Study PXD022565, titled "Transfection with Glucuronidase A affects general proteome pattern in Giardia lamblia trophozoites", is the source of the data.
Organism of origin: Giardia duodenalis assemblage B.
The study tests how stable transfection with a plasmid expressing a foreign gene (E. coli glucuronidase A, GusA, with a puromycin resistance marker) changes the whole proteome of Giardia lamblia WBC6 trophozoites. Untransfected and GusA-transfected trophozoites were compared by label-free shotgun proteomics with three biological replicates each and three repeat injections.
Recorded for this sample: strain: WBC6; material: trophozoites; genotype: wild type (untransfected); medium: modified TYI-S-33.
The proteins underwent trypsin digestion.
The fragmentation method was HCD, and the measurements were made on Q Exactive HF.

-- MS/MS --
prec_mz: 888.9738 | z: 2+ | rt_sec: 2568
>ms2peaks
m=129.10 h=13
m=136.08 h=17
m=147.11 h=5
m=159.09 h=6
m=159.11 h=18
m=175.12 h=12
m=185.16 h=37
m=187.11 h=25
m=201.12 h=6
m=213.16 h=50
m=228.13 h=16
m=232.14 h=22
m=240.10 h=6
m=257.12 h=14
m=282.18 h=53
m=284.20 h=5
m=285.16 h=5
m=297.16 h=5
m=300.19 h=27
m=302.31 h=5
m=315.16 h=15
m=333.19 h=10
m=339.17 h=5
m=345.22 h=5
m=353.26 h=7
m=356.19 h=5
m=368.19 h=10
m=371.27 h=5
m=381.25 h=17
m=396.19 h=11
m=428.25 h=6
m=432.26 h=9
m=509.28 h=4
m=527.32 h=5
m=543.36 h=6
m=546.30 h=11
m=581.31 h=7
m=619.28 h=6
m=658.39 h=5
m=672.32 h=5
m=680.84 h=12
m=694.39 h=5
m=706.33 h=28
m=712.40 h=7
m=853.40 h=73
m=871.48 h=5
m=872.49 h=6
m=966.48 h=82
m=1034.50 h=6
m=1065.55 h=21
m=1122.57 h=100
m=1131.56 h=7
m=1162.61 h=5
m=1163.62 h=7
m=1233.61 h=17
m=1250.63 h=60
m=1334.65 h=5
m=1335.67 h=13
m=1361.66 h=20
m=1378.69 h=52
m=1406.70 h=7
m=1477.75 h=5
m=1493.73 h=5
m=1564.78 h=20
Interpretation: VLSVQQGVIFC(+57.02)NSIGR (firm, 99%)
Modifications: carbamidomethylation on C11; Calculated mass: 1775.9352 Da; Precursor error: -1.2 ppm; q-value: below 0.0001; Observed mass: 1775.933 Da; Order not fixed by the main ion series: V1-L2
Peak annotations: [(159.11, "internal-SV-CO"), (175.12, "y1"), (185.16, "a2"), (187.11, "internal-SV"), (201.12, "internal-LS"), (213.16, "b2"), (228.13, "internal-VQ"), (232.14, "y2"), (257.12, "internal-QQ"), (282.18, "b3-H2O"), (285.16, "internal-QGV"), (297.16, "internal-SVQ-H2O"), (300.19, "b3"), (315.16, "internal-SVQ"), (345.22, "y3"), (356.19, "internal-VQQ"), (381.25, "b4-H2O"), (428.25, "internal-LSVQ"), (432.26, "y4"), (527.32, "b5"), (546.30, "y5"), (680.84, "y12-H2O(2+)"), (694.39, "b7-H2O"), (706.33, "y6"), (712.40, "b7"), (853.40, "y7"), (966.48, "y8"), (1065.55, "y9"), (1122.57, "y10"), (1233.61, "y11-NH3"), (1250.63, "y11"), (1361.66, "y12-NH3"), (1378.69, "y12"), (1477.75, "y13"), (1564.78, "y14")]